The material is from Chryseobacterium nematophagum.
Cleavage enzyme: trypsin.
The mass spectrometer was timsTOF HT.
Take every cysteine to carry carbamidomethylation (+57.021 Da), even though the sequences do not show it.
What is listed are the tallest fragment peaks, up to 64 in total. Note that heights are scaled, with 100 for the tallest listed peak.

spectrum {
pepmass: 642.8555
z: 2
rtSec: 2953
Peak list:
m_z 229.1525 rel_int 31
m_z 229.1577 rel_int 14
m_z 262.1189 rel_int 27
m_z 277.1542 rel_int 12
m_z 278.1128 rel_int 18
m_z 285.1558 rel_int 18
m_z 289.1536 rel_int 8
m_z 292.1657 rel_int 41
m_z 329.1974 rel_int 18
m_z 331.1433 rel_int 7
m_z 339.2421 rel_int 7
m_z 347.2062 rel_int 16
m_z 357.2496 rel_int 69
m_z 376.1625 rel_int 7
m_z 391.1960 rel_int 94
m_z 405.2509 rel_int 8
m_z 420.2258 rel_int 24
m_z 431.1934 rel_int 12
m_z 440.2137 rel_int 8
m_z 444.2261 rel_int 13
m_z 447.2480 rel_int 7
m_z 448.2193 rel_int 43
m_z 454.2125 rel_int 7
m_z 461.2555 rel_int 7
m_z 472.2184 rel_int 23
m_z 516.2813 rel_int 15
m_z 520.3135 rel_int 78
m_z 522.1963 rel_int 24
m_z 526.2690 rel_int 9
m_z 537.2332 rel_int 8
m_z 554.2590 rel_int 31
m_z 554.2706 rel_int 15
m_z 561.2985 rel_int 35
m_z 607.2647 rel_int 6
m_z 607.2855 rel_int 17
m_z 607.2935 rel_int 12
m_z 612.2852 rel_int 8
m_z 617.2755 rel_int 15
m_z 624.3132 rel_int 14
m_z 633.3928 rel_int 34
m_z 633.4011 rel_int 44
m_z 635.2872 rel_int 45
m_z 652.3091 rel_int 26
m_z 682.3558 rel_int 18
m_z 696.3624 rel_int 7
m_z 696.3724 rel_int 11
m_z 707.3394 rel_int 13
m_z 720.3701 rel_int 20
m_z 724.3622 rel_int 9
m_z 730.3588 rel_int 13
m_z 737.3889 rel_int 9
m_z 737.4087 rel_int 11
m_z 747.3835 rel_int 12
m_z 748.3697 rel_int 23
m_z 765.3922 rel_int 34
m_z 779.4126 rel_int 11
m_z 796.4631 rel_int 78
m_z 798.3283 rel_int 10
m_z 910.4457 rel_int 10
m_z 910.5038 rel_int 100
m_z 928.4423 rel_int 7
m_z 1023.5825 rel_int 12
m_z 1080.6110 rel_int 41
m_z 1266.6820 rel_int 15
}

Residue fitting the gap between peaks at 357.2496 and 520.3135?
The difference is 163.0639, which corresponds to tyrosine (Y), residue mass 163.0633.

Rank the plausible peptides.
1. GFGINYIYKPL: very strong

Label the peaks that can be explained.
y7 = 910.5038 | int INY = 391.1960 | y4 = 520.3135 | y6 = 796.4631 | y3 = 357.2496 | b6-NH3 = 635.2872 | y5 = 633.4011 | int GINY = 448.2193 | y9 = 1080.6110 | int YK = 292.1657 | b7 = 765.3922 | int NYIY = 554.2590 | y2 = 229.1525 | b3 = 262.1189 | b6 = 652.3091 | b5-NH3 = 472.2184 | b7-NH3 = 748.3697 | int NY = 278.1128 | int GIN = 285.1558 | a6 = 624.3132 | b7-H2O = 747.3835 | int YI = 277.1542 | y8 = 1023.5825 | b8-H2O = 910.4457 | int IYK = 405.2509 | y3-H2O = 339.2421